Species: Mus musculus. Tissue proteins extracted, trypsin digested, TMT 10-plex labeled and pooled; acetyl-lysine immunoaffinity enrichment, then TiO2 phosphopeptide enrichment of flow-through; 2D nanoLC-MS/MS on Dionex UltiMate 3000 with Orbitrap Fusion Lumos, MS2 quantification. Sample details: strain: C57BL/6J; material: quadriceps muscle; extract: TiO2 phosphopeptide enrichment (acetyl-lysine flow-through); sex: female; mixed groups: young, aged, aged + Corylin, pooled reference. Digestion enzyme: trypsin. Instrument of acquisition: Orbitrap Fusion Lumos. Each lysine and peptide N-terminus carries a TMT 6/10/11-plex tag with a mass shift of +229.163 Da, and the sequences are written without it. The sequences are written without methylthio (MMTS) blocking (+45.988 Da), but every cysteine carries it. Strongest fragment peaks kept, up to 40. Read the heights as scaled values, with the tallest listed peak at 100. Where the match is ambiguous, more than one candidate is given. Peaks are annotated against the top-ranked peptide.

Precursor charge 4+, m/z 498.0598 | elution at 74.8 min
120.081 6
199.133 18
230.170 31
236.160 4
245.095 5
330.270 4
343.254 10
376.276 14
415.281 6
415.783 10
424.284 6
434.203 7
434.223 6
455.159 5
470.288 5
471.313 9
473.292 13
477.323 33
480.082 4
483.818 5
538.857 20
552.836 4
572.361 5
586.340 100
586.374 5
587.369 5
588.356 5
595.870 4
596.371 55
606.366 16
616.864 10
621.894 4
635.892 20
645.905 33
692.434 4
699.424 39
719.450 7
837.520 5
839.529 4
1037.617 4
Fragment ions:
376.276	y1+ +K
477.323	y2+ +T
606.366	y3+ +Q[+0.9840]
719.450	y4+ +L
538.857	y5++ +K
596.371	y6++ +D
645.905	y7++ +V
343.254	b1+ +L
471.313	b2+ +Q
586.340	b3+ +D
699.424	b4+ +L
635.892	b7++ +VDK
692.434	b8++ +L
588.356	y3-H2O+
587.369	y6-H2O++
473.292	internal-DK
572.361	internal-VDK
586.374	internal-DKL
230.170	tag ion
Sequence: LQDLVDKLQ[+0.9840]TK (prob. 99%)
Modified residues: deamidation on Q9 | Calculated monoisotopic mass: 1988.2126 Da | Precursor error: -1.3 ppm | Matched intensity: 77% | Bond coverage: 10 of 10 | Protein match: Myosin-4 (Myh4, Q5SX39) | Protein positions: 1868-1878 | Order taken from the database: none